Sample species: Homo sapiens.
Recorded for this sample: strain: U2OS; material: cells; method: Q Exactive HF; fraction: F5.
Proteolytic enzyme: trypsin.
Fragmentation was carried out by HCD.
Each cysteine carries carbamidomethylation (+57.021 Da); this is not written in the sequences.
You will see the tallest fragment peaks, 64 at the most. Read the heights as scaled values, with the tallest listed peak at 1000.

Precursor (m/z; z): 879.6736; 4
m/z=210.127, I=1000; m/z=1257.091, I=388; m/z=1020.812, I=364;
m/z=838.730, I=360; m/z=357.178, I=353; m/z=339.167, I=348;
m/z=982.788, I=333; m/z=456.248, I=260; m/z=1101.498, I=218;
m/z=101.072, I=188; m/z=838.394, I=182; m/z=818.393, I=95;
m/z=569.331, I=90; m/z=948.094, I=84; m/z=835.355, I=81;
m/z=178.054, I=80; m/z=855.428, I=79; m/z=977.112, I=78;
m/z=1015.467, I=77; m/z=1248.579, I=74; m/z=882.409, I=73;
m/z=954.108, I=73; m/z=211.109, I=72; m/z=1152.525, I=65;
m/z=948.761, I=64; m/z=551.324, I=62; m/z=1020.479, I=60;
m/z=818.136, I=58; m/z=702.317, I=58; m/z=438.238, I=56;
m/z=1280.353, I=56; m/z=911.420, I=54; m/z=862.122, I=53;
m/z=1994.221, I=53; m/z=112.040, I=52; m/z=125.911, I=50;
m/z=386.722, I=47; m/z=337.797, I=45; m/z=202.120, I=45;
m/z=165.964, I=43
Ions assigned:
y(14)++: 835.36
y(18)+++: 702.32
y(19)++ +P: 1101.50
y(22)++ +PLT: 1257.09
y(22)+++: 838.39
y(26)+++: 982.79
y(27)+++ +L: 1020.48
b(3) +EVQ: 357.18
b(4) +V: 456.25
b(5) +L: 569.33
y(22)-NH3++: 1248.58
b(2)-H2O: 211.11
b(3)-H2O: 339.17
b(4)-H2O: 438.24
b(5)-H2O: 551.32
imm(Q): 101.07
y(22)+++ isotope: 838.73
y(27)+++ isotope: 1020.81
Best candidate: EVQVLSQSMPLTPHQAVPSGERPYMCVECGK as its M+1 isotope
Estimated confidence: weak, 60%
Precursor neutral mass: 3514.665 Da (M+1 peak)